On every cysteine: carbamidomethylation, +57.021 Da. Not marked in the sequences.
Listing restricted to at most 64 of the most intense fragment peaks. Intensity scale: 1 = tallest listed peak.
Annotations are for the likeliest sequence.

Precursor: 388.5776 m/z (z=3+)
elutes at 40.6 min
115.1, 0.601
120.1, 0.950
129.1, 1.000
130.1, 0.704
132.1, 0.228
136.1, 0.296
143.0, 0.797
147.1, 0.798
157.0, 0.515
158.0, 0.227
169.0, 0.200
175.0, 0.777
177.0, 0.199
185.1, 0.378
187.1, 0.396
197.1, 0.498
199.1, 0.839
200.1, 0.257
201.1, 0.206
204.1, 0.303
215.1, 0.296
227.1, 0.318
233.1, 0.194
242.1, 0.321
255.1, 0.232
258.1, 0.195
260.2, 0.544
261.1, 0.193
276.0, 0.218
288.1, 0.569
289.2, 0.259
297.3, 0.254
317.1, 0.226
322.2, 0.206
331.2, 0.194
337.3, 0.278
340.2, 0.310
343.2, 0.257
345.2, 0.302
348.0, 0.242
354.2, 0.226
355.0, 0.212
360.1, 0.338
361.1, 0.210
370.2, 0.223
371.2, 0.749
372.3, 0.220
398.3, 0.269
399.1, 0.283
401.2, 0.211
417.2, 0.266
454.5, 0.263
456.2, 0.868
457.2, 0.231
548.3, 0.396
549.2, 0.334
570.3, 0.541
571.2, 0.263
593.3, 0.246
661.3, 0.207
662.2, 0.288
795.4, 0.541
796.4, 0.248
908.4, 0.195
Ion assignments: 147.1 -> y1 +K; 260.2 -> y2 +L; 456.2 -> y4 +PV; 593.3 -> y5 +H; 297.3 -> y5^2+; 348.0 -> y6^2+ +T; 795.4 -> y7 +T; 398.3 -> y7^2+; 908.4 -> y8 +L; 143.0 -> b2 +AA; 129.1 -> y1-H2O; 115.1 -> a2; 457.2 -> y4 13C; 796.4 -> y7 13C
Rank 1: AALLTTHPVLK
ID confidence: 0.99
Chemical formula: C54H94N14O14 | Calculated monoisotopic mass: 1162.7074 Da | Matched intensity: 29% | Backbone bonds with an ion: 8 of 10 | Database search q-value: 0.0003 | Protein's organism: Exaiptasia diaphana | Measured neutral mass: 1162.711 Da

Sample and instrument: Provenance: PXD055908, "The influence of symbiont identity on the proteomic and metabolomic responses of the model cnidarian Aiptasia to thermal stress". The material is from Exaiptasia diaphana. The protease here was trypsin. The spectra come from Orbitrap Fusion Lumos, and fragmentation was by HCD. The fragment scans are low resolution (about ±0.5 m/z).